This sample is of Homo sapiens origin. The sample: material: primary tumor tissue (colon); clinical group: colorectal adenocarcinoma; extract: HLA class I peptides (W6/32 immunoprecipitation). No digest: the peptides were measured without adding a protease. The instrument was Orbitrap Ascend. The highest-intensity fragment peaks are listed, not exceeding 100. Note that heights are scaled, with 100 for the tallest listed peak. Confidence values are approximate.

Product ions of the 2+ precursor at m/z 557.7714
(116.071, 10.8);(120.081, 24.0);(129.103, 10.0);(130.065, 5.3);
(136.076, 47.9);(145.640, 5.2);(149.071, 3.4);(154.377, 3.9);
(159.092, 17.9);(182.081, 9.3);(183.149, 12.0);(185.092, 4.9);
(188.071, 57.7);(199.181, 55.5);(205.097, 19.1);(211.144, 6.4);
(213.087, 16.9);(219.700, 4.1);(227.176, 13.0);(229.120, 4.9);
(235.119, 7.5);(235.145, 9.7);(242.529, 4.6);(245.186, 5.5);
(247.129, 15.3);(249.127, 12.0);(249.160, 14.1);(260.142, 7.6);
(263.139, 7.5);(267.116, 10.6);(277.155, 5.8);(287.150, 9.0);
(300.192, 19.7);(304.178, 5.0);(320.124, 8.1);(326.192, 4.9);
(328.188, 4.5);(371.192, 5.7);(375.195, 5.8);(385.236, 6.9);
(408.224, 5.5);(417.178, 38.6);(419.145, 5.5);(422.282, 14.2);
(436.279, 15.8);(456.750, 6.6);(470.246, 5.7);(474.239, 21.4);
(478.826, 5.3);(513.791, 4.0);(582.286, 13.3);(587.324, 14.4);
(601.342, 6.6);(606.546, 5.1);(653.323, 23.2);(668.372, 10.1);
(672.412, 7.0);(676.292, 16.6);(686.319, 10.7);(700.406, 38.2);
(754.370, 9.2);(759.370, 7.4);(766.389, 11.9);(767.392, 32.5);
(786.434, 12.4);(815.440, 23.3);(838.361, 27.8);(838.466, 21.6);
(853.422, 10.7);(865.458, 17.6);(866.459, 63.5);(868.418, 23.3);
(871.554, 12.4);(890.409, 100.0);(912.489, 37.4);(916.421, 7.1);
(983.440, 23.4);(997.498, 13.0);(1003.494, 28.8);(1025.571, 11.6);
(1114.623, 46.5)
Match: FRFMATNDL
Reliability: fairly confident, 90%
Alternative assignments: none close
Mods: none
Elemental formula: C50H75N13O14S
Calculated mass: 1113.5277 Da
Precursor error: +0.5 ppm
Intensity explained: 11%
Cleavages seen: 6 of 8
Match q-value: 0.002
Source protein: Cullin-associated NEDD8-dissociated protein 1 (CAND1, Q86VP6)
Organism: Homo sapiens
Neutral mass: 1113.528 Da
Ion assignments: imm(F) = 120.081, b8 = 983.440, b7 = 868.418, b5 = 653.323, y2 = 247.129, b4 = 582.286, b6 = 754.370, b2-17 = 287.150, b2 = 304.178, y2-18 = 229.120